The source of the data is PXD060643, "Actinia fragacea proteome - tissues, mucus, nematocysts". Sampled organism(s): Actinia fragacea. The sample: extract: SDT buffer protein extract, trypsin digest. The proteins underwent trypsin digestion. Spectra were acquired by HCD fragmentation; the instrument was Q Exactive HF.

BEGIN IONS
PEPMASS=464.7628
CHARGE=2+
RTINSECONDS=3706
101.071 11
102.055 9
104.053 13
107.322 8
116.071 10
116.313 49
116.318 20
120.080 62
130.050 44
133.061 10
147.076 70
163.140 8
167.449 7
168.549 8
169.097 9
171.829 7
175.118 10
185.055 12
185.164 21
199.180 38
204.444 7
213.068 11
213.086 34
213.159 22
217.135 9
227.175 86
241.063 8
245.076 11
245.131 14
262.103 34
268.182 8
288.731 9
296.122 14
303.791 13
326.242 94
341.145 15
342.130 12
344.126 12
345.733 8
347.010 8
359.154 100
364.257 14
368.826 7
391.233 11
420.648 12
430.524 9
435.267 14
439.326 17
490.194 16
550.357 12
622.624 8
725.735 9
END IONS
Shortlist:
#1 ILVIMPDQ | 99%
PTMs: none | Chemical formula: C42H73N9O12S | Theoretical neutral mass: 927.5099 Da | Precursor mass error: +1.2 ppm | From protein: Uncharacterized protein LOC116306312 (LOC116306312, A0A6P8J3P4) | Residues: 698-705 | Precursor neutral mass: 927.511 Da | Specificity: one end was not made by the enzyme
What each peak is: imm. Q (101.071), imm. M (104.053), y1-NH3+ (130.050), y1+ (147.076), internal-LV-CO (185.164), a2+ (199.180), internal-PD (213.086), internal-LV (213.159), internal-IM-CO (217.135), b2+ (227.175), y2-NH3+ (245.076), internal-IM (245.131), y2+ (262.103), b3+ (326.242), y3-H2O+ (341.145), y3-NH3+ (342.130), internal-MPD (344.126), y3+ (359.154), b4+ (439.326), y4+ (490.194)